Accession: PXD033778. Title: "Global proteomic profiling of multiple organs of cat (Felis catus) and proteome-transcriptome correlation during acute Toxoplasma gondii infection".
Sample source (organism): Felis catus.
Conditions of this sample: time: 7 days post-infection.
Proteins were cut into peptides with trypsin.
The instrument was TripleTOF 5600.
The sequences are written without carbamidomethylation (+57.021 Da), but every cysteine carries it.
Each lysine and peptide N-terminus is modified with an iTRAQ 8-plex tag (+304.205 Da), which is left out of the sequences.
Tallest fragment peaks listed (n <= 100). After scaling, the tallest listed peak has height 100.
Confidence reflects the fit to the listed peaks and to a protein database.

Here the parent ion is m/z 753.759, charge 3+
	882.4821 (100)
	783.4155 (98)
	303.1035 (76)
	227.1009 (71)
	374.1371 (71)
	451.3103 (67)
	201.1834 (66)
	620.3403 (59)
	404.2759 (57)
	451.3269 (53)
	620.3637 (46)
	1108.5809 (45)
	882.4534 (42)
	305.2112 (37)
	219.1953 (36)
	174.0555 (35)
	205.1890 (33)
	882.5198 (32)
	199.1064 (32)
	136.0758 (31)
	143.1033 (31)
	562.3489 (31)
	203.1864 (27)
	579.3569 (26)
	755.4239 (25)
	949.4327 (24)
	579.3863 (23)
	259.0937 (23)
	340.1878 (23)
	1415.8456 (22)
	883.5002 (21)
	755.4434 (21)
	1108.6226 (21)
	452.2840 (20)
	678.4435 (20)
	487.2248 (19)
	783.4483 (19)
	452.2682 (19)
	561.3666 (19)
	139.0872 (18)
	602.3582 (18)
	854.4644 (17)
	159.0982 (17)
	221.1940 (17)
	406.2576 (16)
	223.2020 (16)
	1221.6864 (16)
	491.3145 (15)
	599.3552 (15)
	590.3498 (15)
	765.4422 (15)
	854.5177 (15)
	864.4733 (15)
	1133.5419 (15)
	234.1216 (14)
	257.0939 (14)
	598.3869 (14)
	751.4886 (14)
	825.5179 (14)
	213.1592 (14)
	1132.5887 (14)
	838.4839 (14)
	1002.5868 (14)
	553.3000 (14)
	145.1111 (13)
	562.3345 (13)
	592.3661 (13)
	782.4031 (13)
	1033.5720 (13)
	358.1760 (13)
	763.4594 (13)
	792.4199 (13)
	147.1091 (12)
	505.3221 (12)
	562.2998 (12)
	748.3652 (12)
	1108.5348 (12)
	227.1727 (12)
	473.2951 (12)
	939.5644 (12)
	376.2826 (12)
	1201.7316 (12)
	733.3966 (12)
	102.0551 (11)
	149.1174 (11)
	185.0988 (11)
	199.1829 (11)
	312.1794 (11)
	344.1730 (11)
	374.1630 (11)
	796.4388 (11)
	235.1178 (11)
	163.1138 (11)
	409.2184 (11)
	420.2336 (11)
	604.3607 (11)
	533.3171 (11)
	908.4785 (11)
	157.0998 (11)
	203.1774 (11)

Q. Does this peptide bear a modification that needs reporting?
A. No, none to report.

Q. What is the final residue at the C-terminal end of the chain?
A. K (lysine).

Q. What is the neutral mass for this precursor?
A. 2258.255 Da; that is (m/z − 1.00728) times 3.

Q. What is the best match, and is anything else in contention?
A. VSEYVPEIVNFVQK
Confidence: 99%

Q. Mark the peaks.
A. 102.0551 imm(E); 136.0758 imm(Y); 305.2112 tag ion; 340.1878 internal PEI; 376.2826 a1+; 404.2759 b1+; 451.3103 y1+; 473.2951 b2-H2O+; 491.3145 b2+; 553.3000 internal PEIVN; 561.3666 y2-H2O+; 562.3489 y2-NH3+; 579.3863 y2+; 592.3661 a3+; 620.3637 b3+; 678.4435 y3+; 755.4239 a4+; 783.4155 b4+; 825.5179 y4+; 864.4733 b5-H2O+; 882.4821 b5+; 939.5644 y5+; 1108.5809 b7+; 1221.6864 b8+

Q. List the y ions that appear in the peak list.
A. y1, y2, y3, y4 and y5.

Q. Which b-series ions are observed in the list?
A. b1, b2, b3, b4, b5, b7 and b8.

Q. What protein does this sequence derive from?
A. Cysteine--tRNA ligase, cytoplasmic (CARS1, A0ABI7W6C8), residues 324 to 337.

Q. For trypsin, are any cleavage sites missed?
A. Zero missed sites.